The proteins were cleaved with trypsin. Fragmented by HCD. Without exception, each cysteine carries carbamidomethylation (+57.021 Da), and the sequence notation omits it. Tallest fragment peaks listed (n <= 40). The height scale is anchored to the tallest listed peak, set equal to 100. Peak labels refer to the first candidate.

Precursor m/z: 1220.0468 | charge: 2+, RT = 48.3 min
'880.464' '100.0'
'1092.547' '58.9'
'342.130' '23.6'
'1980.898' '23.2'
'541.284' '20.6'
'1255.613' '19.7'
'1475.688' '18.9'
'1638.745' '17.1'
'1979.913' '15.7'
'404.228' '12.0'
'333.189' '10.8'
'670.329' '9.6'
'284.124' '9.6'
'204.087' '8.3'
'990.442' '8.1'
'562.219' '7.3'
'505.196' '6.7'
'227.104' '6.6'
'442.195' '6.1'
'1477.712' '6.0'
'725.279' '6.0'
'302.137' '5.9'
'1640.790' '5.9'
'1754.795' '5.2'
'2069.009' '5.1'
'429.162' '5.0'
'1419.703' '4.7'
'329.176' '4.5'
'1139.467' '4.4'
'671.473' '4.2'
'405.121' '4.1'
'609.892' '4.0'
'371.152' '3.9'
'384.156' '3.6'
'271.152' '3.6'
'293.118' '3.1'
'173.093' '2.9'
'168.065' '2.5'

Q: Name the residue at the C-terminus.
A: R, that is, arginine.

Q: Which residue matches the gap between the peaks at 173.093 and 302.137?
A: gap=129.044; residue=glutamate (E); residue mass=129.043

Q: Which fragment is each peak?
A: [(333.19, "y3"), (404.23, "y4"), (541.28, "y5"), (670.33, "y6"), (880.46, "y8"), (1092.55, "y10"), (1255.61, "y11"), (1475.69, "y13"), (1638.75, "y14"), (1979.91, "y17"), (990.44, "y17^2+"), (173.09, "b2"), (302.14, "b3"), (284.12, "b3-H2O"), (442.20, "b5-H2O"), (227.10, "int(PE)"), (342.13, "int(PED)"), (384.16, "int(YGY)"), (429.16, "int(SPED)"), (505.20, "int(PEDY)"), (562.22, "int(PEDYG)"), (725.28, "int(PEDYGY)")]

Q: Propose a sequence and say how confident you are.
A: ATEASPEDYGYYPDPLEHATGR
Match probability: 99%